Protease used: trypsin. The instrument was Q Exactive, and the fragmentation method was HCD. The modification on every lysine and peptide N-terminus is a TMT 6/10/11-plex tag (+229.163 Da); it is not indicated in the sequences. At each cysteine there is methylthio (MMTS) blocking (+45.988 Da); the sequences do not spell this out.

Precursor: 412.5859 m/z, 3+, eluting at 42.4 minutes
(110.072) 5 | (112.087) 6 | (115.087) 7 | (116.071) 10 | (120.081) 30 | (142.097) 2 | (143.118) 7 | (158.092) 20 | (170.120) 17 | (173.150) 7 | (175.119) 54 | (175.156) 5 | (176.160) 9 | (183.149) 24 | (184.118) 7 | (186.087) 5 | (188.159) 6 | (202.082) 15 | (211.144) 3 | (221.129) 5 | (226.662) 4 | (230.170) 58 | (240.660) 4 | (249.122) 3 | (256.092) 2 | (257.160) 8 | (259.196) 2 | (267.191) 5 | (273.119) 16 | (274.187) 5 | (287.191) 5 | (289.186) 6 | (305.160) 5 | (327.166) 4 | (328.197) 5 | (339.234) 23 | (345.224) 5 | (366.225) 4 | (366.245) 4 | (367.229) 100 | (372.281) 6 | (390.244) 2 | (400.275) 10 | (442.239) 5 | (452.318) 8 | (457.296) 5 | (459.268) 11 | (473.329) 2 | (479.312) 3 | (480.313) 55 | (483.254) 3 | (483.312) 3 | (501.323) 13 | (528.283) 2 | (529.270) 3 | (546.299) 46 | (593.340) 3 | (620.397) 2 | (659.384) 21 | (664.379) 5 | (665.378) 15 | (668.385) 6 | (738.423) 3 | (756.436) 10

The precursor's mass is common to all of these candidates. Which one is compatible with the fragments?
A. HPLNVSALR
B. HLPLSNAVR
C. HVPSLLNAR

B: HLPLSNAVR. The counts of b and y ions that match are 5 for A, 12 for B and 3 for C.

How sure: 99%
Assigned peaks: 367.229 = b1, 230.170 = whole tag, 480.313 = b2, 175.119 = y1, 546.299 = y5, 183.149 = internal LP-CO, 339.234 = a1, 659.384 = y6, 158.092 = y1-NH3, 273.119 = internal SNA, 202.082 = internal SN, 459.268 = y4, 756.436 = y7, 257.160 = y2-NH3, 452.318 = a2, 184.118 = b1++, 289.186 = b3++, 112.087 = Imm-R-NH3, 328.197 = y3-NH3, 274.187 = y2, 442.239 = y4-NH3, 110.072 = Imm-H, 186.087 = internal NA, 345.224 = y3, 240.660 = b2++, 529.270 = y5-NH3, 211.144 = internal LP, 738.423 = y7-H2O, 483.254 = internal PLSNA, 528.283 = y5-H2O